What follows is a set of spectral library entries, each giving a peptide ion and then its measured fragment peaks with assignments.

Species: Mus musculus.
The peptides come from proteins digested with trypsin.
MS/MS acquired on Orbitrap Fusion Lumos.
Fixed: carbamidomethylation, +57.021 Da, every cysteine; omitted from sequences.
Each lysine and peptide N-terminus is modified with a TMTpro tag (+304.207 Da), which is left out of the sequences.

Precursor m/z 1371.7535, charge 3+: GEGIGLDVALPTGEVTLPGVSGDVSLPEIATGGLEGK
138.05 ... 16
155.08 ... 9 "internal PG"
199.11 ... 12 "internal PT"
204.09 ... 7
227.10 ... 15 "internal PE"
230.17 ... 14
254.15 ... 7 "internal PGV"
286.14 ... 8 "internal GLD"
305.21 ... 12 "whole tag"
340.18 ... 16
385.17 ... 28 "internal PTGE"
451.32 ... 22 "y1"
484.24 ... 11 "internal PTGEV"
491.28 ... 8 "b2"
495.22 ... 7
508.34 ... 29 "y2"
513.23 ... 24 "internal PGVSGD"
548.30 ... 11 "b3"
567.28 ... 21
620.34 ... 20
633.39 ... 9 "a4"
637.38 ... 16 "y3"
661.38 ... 28 "b4"
680.36 ... 8
718.40 ... 44 "b5"
807.49 ... 8 "y5"
811.50 ... 9
831.49 ... 14 "b6"
832.49 ... 34
864.51 ... 22 "y6"
945.57 ... 15
946.51 ... 100 "b7"
965.56 ... 18 "y7"
1036.59 ... 22 "y8"
1045.58 ... 62 "b8"
1116.62 ... 95 "b9"
1149.68 ... 9 "y9"
1201.71 ... 10 "a10"
1229.70 ... 88 "b10"
1375.77 ... 47 "y11"
Confidence: 99%

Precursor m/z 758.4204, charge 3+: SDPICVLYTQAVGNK
110.07 ... 19
120.08 ... 24
136.08 ... 31 "immonium Y"
175.12 ... 7
213.09 ... 8 "internal DP"
230.11 ... 12 "internal TQ"
230.17 ... 32
265.12 ... 7 "internal YT"
301.15 ... 11 "internal TQA"
305.21 ... 38 "whole tag"
323.22 ... 22
348.26 ... 20
388.29 ... 30
418.30 ... 17
451.32 ... 79 "y1"
461.30 ... 8
507.27 ... 75 "b2"
533.32 ... 10
548.37 ... 8
564.40 ... 7
565.36 ... 18 "y2"
588.38 ... 13
604.32 ... 21 "b3"
604.36 ... 12
622.38 ... 73 "y3"
645.42 ... 11
661.38 ... 13
689.41 ... 11 "a4"
717.41 ... 86 "b4"
721.45 ... 31 "y4"
786.43 ... 96
792.49 ... 17 "y5"
810.43 ... 19
877.44 ... 100 "b5"
885.50 ... 38
904.47 ... 22
909.50 ... 7
948.51 ... 7 "a6"
976.51 ... 83 "b6"
1089.59 ... 49 "b7"
Confidence: 99%

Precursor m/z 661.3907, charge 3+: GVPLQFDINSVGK
110.07 ... 6
120.08 ... 18 "immonium F"
136.08 ... 13
175.12 ... 9
201.12 ... 5
230.17 ... 17
288.20 ... 9
305.21 ... 16 "whole tag"
339.20 ... 15 "internal PLQ"
362.24 ... 17 "b1"
373.15 ... 5
376.25 ... 9
388.29 ... 8
391.16 ... 6 "internal QFD"
406.26 ... 6
418.30 ... 4
433.31 ... 13 "a2"
451.32 ... 40 "y1"
461.30 ... 100 "b2"
475.32 ... 5
508.34 ... 63 "y2"
548.37 ... 10
558.36 ... 19 "b3"
562.33 ... 5
564.40 ... 5
601.30 ... 12 "internal PLQFD"
601.37 ... 14
607.41 ... 14 "y3"
643.45 ... 8 "a4"
671.44 ... 47 "b4"
694.44 ... 10 "y4"
730.41 ... 14
799.50 ... 25 "b5"
808.48 ... 9 "y5"
893.47 ... 40
946.57 ... 5 "b6"
1006.55 ... 4
1061.59 ... 21 "b7"
1063.58 ... 10
2002.15 ... 6
Confidence: 99%